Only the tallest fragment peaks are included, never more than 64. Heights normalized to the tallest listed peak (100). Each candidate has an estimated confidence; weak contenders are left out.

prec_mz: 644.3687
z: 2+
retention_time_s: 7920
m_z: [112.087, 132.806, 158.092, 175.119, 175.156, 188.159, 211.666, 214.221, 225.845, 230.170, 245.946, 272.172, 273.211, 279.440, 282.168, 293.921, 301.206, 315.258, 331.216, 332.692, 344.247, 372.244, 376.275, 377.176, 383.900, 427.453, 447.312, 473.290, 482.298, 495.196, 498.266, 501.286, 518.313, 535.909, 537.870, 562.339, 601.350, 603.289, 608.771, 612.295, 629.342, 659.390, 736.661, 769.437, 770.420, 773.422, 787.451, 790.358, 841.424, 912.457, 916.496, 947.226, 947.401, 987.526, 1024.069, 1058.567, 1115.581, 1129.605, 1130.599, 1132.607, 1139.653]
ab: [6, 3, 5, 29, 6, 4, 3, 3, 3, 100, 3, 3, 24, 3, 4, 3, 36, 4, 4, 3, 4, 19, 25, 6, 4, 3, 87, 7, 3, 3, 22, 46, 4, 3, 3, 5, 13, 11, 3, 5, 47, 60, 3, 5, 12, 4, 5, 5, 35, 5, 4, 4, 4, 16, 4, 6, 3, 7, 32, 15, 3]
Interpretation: (tmt)-AAEQPDAK(tmt) [99%]
Calculated mass: 1286.7236 Da
Mass error: -0.6 ppm
Intensity explained: 69%
Bond coverage: 7 of 7
From protein: SSD domain-containing protein (CHLRE_12g496350v5, A0A2K3D3I8)
Taxon: Chlamydomonas reinhardtii
Measured neutral mass: 1286.723 Da
Order taken from the database: none
Marked peaks: 230.170 tag ion, 273.211 a_1, 301.206 b_1, 344.247 a_2, 372.244 b_2, 376.275 y_1, 447.312 y_2, 473.290 a_3, 501.286 b_3, 562.339 y_3, 601.350 a_4, 629.342 b_4, 659.390 y_4, 769.437 y_5-H2O, 770.420 y_5-NH3, 787.451 y_5, 841.424 b_6, 912.457 b_7, 916.496 y_6, 987.526 y_7

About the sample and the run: Derived from Chlamydomonas reinhardtii. The study asks how the kinase CDKL5 (LF5) is activated by LF2 and how its loss changes cilia in Chlamydomonas. Purified flagella from wild type and lf5 mutant cells, along with CDKL5 mutant and rescued strains, were compared by TMT-labelled proteomics and phosphoproteomics. Each run holds a TMT mix of several strains. Conditions of this sample: method: TMT 6-plex, Q Exactive Plus. Proteins were proteolysed with trypsin. Peptide fragmentation: HCD.